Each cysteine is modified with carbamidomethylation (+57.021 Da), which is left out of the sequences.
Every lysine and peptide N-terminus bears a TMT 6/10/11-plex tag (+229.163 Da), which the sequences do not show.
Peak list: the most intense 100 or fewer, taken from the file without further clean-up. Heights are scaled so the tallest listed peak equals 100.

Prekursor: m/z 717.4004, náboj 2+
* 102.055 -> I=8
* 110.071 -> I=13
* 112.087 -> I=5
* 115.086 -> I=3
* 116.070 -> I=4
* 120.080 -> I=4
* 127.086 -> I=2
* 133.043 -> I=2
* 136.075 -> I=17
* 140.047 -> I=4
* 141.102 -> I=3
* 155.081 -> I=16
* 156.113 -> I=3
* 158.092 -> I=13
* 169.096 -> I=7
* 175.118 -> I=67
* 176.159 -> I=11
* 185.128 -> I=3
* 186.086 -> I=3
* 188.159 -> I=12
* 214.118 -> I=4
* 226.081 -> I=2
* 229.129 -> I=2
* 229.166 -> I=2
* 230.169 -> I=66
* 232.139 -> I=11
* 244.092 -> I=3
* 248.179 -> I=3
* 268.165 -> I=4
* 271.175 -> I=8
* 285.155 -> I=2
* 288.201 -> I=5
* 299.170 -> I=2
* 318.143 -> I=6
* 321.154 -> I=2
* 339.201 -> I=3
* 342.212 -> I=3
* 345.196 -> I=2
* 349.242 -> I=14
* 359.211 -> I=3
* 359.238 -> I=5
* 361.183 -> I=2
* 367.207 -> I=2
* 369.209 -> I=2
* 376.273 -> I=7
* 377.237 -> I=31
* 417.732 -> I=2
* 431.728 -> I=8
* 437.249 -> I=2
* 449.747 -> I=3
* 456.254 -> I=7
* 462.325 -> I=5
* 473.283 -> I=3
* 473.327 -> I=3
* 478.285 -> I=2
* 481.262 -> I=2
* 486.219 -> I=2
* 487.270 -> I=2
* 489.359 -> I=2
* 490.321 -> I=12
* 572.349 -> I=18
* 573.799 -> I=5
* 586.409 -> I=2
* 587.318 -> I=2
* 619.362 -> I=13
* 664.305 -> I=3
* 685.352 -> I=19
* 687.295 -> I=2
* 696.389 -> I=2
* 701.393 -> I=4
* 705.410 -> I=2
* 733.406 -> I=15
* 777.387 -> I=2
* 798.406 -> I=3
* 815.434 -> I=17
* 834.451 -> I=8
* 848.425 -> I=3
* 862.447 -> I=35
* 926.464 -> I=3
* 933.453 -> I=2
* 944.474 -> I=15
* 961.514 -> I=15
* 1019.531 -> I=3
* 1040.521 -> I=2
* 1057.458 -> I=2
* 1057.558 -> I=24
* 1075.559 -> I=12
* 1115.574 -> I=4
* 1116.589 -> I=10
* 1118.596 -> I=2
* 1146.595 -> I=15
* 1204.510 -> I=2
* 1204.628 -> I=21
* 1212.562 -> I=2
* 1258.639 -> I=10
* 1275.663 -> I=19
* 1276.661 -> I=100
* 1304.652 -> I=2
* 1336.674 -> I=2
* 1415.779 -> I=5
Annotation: E immonium = 102.055, R-NH3 immonium = 112.087, F immonium = 120.080, y1-NH3 = 158.092, y1 = 175.118, int AI = 185.128, int NA = 186.086, int VN = 214.118, int EN-H2O = 226.081, cleaved tag = 230.169, int EN = 244.092, y2-NH3 = 271.175, int VNA = 285.155, y2 = 288.201, int NAI = 299.170, y3-NH3 = 342.212, a1 = 349.242, y3 = 359.238, b1 = 377.237, y4-NH3 = 456.254, a2 = 462.325, y4 = 473.283, int IENE = 486.219, b2 = 490.321, y5 = 572.349, b3 = 619.362, y6 = 701.393, a4 = 705.410, b4 = 733.406, y7-NH3 = 798.406, y7 = 815.434, a5 = 834.451, b5 = 862.447, y8-H2O = 926.464, y8 = 944.474, b6 = 961.514, y9 = 1057.558, b7 = 1075.559, a8 = 1118.596, b8 = 1146.595
Best hit: FIENEVNAIR
Match confidence: 0.99
Modifications: only the fixed ones | Chemical formula: C61[13C]4H105N16[15N]O19 | Theoretical neutral mass: 1432.7877 Da | Precursor mass error: -1.0 ppm | Matched intensity: 55% | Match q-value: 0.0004 | Source protein: AIG1-type G domain-containing protein (NEMVEDRAFT_v1g208361, A7S8D1) | Position in protein: 117-126

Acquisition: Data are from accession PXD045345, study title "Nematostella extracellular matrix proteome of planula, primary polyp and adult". Material from Nematostella vectensis was analysed. The sample: material: decellularized mesoglea (extracellular matrix). The peptides come from proteins digested with trypsin. Analysis was carried out on Q Exactive.